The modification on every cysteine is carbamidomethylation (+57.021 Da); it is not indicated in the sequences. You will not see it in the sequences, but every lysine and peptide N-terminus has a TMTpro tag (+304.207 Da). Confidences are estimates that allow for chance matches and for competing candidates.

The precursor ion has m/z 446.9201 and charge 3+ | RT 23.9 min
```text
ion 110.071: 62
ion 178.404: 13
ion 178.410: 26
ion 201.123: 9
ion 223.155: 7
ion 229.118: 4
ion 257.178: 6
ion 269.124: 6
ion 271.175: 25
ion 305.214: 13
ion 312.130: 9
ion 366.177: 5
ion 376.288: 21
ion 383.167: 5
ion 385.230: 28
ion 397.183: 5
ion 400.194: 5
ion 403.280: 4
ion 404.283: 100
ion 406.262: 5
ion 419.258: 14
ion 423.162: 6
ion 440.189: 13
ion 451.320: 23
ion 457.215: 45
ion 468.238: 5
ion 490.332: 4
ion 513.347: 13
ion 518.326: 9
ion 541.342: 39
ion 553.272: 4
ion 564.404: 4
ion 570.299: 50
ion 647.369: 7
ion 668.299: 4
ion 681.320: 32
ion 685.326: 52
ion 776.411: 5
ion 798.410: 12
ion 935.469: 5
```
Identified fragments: 400.194 (y(4)+) | 457.215 (y(5)+) | 570.299 (y(6)+) | 685.326 (y(7)+) | 798.410 (y(8)+) | 935.469 (y(9)+) | 468.238 (y(9)++) | 404.283 (b(1)+) | 541.342 (b(2)+) | 271.175 (b(2)++) | 385.230 (b(4)++) | 312.130 (y(3)-NH3+) | 383.167 (y(4)-NH3+) | 440.189 (y(5)-NH3+) | 553.272 (y(6)-NH3+) | 668.299 (y(7)-NH3+) | 376.288 (a(1)+) | 513.347 (a(2)+) | 201.123 (int ID-CO) | 229.118 (int ID) | 366.177 (int HID) | 110.071 (Imm-H) | 305.214 (whole tag)
Match: VHIDIGAD[-18.0106]GR - fairly high
Chemical formula: C52[13C]7H96N16[15N]2O17; Theoretical neutral mass: 1337.7376 Da; Mass error: +0.6 ppm; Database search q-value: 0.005; Measured neutral mass: 1337.738 Da

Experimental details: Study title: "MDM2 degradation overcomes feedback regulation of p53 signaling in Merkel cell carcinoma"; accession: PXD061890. The origin of the sample is Homo sapiens. Digestion enzyme: trypsin. The instrument in this experiment was Orbitrap Fusion Lumos; ions were fragmented by HCD.